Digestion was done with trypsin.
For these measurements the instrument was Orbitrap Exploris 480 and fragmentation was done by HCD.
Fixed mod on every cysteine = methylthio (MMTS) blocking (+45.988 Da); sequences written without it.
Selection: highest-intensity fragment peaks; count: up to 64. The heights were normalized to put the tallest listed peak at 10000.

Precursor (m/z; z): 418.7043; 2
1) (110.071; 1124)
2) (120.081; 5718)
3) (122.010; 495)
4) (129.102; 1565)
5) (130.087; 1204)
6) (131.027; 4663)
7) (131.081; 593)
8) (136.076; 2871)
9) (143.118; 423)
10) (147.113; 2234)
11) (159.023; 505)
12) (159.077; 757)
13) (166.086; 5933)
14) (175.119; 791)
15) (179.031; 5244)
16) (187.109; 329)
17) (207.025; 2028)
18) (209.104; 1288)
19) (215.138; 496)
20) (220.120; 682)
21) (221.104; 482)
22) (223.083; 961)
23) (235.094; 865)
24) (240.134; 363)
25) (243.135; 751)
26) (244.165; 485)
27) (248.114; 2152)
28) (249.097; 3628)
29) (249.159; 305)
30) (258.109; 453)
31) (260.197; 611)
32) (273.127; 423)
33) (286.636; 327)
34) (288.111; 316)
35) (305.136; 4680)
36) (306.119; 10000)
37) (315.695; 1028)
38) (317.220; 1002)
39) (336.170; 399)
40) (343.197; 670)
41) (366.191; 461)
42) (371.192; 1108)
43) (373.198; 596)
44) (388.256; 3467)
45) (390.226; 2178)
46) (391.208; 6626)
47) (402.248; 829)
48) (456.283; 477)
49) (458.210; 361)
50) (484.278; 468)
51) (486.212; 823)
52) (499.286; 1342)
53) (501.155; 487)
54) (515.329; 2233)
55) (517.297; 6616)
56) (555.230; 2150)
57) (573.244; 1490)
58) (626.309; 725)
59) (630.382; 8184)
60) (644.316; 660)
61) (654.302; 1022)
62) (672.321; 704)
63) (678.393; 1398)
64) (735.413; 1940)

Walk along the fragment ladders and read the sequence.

The precursor has m/z 418.7043 and charge 2+, which gives a neutral mass of 835.394 Da.

y series, read from the C-terminus, starting from water plus a proton (19.018):
y1 147.113: +128.095 = K
y2 260.197: +113.084 = L/I
y3 317.220: +57.023 = G
y4 388.256: +71.036 = A
y5 517.297: +129.041 = E
y6 630.382: +113.085 = L/I
Whole peptide (MH+) minus the last y ion: 206.02 = possibly C(+45.99) + G

Result: <gap 206.02>LEAGLK, incomplete where a mass is shown. Mass does not tell L from I, so L stands for either.

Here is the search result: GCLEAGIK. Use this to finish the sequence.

- GC[+45.9877]: calculated 206.018, observed 206.02
Its calculated mass is 835.393 Da, and the precursor gives 835.394.

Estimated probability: 99%
Annotated peaks: [(129.102, "y_1-H2O"), (130.087, "y_1-NH3"), (147.113, "y_1"), (179.031, "a_2"), (207.025, "b_2"), (258.109, "internal EAG"), (260.197, "y_2"), (315.695, "y_6 2+"), (317.220, "y_3"), (371.192, "internal LEAG"), (388.256, "y_4"), (499.286, "y_5-H2O"), (517.297, "y_5"), (630.382, "y_6")]